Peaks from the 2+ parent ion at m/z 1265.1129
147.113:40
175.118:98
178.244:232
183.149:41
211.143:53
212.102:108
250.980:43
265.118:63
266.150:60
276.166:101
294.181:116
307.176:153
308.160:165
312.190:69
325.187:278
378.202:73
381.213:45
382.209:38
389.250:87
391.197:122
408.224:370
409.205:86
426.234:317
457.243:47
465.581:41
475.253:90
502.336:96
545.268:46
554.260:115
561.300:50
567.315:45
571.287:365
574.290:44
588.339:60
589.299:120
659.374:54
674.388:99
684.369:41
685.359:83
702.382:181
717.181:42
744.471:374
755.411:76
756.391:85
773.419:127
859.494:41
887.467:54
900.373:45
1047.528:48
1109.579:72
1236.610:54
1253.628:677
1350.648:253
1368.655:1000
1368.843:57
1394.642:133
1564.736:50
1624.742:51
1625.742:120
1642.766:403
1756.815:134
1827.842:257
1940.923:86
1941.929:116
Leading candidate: NPLTYIANW[+31.9898]NGSFC[+57.0215]DNKLLTR
Est. probability: 0.85
Other possibilities: nothing close
PTMs: dioxidation on W9 and carbamidomethylation on C14
Calculated monoisotopic mass: 2528.2118 Da
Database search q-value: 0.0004
Peak annotations:
mz,ion
175.118,y1
183.149,int PL-CO
211.143,int PL
212.102,b2
265.118,int TY
276.166,y2
294.181,int PLT-H2O
307.176,b3-H2O
308.160,b3-NH3
312.190,int PLT
325.187,b3
378.202,int LTY
389.250,y3
408.224,b4-H2O
409.205,b4-NH3
426.234,b4
475.253,int PLTY
502.336,y4
561.300,a5
571.287,b5-H2O
588.339,int PLTYI
589.299,b5
659.374,int PLTYIA
674.388,a6
684.369,b6-H2O
685.359,b6-NH3
702.382,b6
744.471,y6
755.411,b7-H2O
756.391,b7-NH3
773.419,b7
859.494,y7
887.467,b8
1236.610,y10-NH3
1253.628,y10
1624.742,y13-H2O
1625.742,y13-NH3
1642.766,y13
1756.815,y14
1827.842,y15
1940.923,y16
1941.929,y16 iso1

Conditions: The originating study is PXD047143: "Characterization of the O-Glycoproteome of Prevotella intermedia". Sample source (organism): Prevotella intermedia ATCC 25611 = DSM 20706. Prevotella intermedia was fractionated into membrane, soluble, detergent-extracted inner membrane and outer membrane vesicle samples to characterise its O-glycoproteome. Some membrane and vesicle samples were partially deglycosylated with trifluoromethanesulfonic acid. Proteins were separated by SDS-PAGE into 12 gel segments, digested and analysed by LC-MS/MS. Experimental condition: strain: ATCC 25611. Protease used: trypsin. Measurements were performed with Orbitrap Fusion Lumos as the instrument.